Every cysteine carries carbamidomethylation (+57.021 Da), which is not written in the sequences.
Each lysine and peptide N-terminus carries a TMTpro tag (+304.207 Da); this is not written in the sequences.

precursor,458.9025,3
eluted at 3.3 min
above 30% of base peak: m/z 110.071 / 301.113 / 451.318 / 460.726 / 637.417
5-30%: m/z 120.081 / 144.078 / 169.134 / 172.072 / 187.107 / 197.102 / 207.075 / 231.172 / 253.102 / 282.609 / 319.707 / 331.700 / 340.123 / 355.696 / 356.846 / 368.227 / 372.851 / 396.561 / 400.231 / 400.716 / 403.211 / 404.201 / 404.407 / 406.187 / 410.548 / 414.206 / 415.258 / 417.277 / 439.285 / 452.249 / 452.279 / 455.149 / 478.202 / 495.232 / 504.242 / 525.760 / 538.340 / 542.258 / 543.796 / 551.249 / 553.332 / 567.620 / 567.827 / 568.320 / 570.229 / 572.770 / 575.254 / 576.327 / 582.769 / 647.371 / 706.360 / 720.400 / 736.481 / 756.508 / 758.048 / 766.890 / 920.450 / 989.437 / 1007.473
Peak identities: {"231.172": "y2 +LV", "368.227": "y3 +H", "452.279": "b1 +F", "553.332": "b2 +T", "403.211": "b4(2+) +HD", "920.450": "b5 +D", "460.726": "b5(2+)", "1007.473": "b6 +S", "504.242": "b6(2+)", "572.770": "b7(2+) +H", "495.232": "b6-18(2+)", "340.123": "DSH internal", "455.149": "HDDS internal", "110.071": "imm(H)", "120.081": "imm(F)"}
Sequences that fit:
- FTHDDSHLV, 98%
Mods: only the fixed ones | Elemental formula: C55[13C]7H92N14[15N]2O19 | Intensity explained: 33% | Bonds covered: 6 of 8 | Source protein: Echinoderm microtubule-associated protein-like 3 (EML3, Q32P44) | Neutral mass: 1373.686 Da

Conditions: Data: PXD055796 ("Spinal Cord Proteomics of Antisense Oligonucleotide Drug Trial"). The sample under study is from Homo sapiens. Conditions of this sample: run type: fraction series; material: spinal cord tissue; extract: high-pH reversed-phase peptide fraction; fraction: 55. The proteins underwent trypsin digestion. Run on Orbitrap Astral, fragmented with HCD.